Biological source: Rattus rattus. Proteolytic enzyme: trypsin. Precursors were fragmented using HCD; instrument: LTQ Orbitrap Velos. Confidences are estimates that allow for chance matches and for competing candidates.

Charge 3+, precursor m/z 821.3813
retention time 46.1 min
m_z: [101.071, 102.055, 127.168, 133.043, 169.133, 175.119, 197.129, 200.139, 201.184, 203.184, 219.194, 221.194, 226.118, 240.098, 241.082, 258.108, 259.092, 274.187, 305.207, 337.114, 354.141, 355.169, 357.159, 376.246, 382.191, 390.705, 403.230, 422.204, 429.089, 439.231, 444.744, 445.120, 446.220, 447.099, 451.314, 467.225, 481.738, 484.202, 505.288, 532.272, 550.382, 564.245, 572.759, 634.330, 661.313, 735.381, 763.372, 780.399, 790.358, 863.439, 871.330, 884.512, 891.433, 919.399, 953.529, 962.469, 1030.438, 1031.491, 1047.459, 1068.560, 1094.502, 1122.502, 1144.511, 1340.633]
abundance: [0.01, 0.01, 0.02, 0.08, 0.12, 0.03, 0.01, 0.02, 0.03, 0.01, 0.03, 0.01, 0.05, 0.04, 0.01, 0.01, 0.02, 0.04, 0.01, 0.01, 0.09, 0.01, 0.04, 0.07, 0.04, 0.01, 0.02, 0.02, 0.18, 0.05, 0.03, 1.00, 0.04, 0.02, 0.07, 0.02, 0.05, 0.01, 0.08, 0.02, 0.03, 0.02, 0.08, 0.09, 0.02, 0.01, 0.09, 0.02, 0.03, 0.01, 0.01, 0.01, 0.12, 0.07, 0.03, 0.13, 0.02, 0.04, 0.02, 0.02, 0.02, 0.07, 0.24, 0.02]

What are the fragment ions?
175.12  y1+
274.19  y2+
403.23  y3+
532.27  y4+
661.31  y5+
790.36  y6+
919.40  y7+
1047.46  y8+
1144.51  y9+
572.76  y9++
1340.63  y11+
376.25  b1+
505.29  b2+
634.33  b3+
763.37  b4+
891.43  b5+
962.47  b6+
1122.50  b7+
1030.44  y8-NH3+
564.25  y9-NH3++
735.38  a4+
863.44  a5+
1094.50  a7+
357.16  internal-C(+57.02)PV
484.20  internal-PQEE
101.07  imm. Q
102.06  imm. E
133.04  imm. C(cam)

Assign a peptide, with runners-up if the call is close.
{"(+304.21)-AEEEQAC(+57.02)PVPQEEEEEVR": "99%"}

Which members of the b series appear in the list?
b1, b2, b3, b4, b5, b6 and b7.

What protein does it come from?
Adiponectin receptor 1 (Adipor1, Q6P746, Rattus norvegicus), residues 48 to 65.

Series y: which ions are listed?
y1, y2, y3, y4, y5, y6, y7, y8, y9 and y11.